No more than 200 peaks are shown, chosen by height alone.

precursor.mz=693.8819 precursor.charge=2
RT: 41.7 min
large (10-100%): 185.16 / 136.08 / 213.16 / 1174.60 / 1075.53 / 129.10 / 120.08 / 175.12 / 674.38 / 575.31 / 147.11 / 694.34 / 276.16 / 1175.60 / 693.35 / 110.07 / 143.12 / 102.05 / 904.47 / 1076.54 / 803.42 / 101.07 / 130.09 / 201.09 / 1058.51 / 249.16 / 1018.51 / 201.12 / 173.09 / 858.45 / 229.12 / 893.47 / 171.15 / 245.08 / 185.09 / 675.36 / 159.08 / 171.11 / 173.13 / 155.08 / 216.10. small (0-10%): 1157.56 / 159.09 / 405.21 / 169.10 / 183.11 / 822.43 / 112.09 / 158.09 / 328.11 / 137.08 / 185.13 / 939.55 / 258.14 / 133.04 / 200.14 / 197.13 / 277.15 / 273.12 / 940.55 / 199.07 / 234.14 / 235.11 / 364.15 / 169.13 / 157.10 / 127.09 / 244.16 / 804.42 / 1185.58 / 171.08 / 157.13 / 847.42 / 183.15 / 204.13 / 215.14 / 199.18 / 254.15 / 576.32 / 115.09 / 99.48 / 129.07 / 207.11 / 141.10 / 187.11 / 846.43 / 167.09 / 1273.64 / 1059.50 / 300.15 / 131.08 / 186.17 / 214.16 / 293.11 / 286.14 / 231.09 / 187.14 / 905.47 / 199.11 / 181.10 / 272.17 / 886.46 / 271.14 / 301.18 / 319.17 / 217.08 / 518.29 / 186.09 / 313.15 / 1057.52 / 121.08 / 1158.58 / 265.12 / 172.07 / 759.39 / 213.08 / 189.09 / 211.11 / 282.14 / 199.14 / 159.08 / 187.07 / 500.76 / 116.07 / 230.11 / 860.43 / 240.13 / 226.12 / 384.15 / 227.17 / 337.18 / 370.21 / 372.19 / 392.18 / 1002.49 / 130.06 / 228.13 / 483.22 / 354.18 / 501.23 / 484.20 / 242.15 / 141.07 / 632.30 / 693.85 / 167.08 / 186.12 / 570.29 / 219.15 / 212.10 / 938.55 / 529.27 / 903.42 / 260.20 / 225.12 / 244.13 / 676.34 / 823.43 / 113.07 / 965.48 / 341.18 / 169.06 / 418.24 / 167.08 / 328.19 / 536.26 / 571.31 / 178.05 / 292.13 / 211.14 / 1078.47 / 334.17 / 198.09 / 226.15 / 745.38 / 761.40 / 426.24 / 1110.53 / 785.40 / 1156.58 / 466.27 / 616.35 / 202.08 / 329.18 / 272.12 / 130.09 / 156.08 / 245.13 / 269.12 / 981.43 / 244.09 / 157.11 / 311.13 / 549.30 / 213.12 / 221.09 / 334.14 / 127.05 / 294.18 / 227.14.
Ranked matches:
- IVVGNTEVGIETR (0.99)
Modified residues: none | Chemical formula: C59H103N17O21 | Calculated monoisotopic mass: 1385.7514 Da | Backbone bonds with an ion: 11 of 12 | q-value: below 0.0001 | Source protein: Xanthine dehydrogenase (PHATRDRAFT_15968, B7GAV1) | Protein positions: 271-283 | Organism: Phaeodactylum tricornutum | Measured neutral mass: 1385.749 Da
Explained peaks:
  102.05 imm E
  112.09 imm R-17
  157.11 y1-18
  158.09 y1-17
  175.12 y1
  185.16 a2
  186.17 a2 isotope
  213.16 b2
  271.14 int. VGN
  273.12 int. GNT
  276.16 y2
  282.14 int. GIE-18
  286.14 int. EVG
  300.15 int. GIE
  329.18 y6-17(2+)
  370.21 int. VVGN
  372.19 int. VGNT
  405.21 y3
  466.27 b5-17
  500.76 y9-18(2+)
  518.29 y4
  529.27 y10-18(2+)
  575.31 y5
  576.32 y5 isotope
  674.38 y6
  803.42 y7
  886.46 y8-18
  904.47 y8
  905.47 y8 isotope
  1018.51 y9
  1057.52 y10-18
  1058.51 y10-17
  1059.50 y10-17 isotope
  1075.53 y10
  1076.54 y10 isotope
  1174.60 y11
  1175.60 y11 isotope

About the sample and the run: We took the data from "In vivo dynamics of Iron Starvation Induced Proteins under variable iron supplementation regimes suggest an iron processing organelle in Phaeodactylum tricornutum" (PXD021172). Sample source (organism): Phaeodactylum tricornutum. Conditions of this sample: material: cells. The enzyme used for digestion was trypsin. Note that the instrument was Q Exactive Plus.